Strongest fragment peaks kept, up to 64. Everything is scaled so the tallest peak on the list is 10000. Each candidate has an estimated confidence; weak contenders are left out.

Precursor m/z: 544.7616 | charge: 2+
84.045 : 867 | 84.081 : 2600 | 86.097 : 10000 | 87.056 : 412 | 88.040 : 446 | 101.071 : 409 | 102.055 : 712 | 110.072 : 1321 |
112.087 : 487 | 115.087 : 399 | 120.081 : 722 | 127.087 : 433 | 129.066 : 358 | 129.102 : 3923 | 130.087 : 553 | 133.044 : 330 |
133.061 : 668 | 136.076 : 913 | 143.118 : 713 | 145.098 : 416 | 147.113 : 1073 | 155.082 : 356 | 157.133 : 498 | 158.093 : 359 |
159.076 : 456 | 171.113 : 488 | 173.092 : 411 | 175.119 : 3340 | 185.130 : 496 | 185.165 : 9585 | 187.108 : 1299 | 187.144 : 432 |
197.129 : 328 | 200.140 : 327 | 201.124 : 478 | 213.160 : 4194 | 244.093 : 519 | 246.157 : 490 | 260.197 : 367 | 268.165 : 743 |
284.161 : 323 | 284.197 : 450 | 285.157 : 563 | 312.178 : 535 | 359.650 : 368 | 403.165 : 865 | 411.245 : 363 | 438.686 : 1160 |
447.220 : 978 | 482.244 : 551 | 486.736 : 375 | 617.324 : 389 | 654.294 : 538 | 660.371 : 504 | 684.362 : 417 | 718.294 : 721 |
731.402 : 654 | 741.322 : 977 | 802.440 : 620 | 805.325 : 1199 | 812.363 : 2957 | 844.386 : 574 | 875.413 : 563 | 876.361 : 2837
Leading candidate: LVASGDM[Oxidation]SHR - firm, 98%
Calculated monoisotopic mass: 1087.5080 Da
Mass error: +0.6 ppm
Matched intensity: 62%
Cleavages seen: 5 of 9
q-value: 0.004
Order not shown by the fragments: L1-V2, G5-S8
Peak annotations: imm(L/I) = 86.097, imm(D) = 88.040, imm(H) = 110.072, imm(R-NH3) = 112.087, internal VA-CO = 143.118, y1-NH3 = 158.093, internal AS = 159.076, internal VA = 171.113, y1 = 175.119, a2 = 185.165, b2 = 213.160, b3 = 284.197, y2 = 312.178, y6 2+ = 359.650, y7 2+ = 403.165, y8 2+ = 438.686, y4-CH4SO = 482.244, y6-CH4SO = 654.294, y6 = 718.294, y7-CH4SO = 741.322, y7 = 805.325, y8-CH4SO = 812.363, y8 = 876.361

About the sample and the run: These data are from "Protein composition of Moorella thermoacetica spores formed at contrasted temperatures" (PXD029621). Sample origin: Moorella thermoacetica ATCC 39073. Conditions of this sample: strain: ATCC 39073; material: spores; treatment: sporulation at 55 °C; medium: meat liver agar; extract: total spore protein extract. Digest: trypsin. Recorded with HCD fragmentation (instrument: Exactive Plus).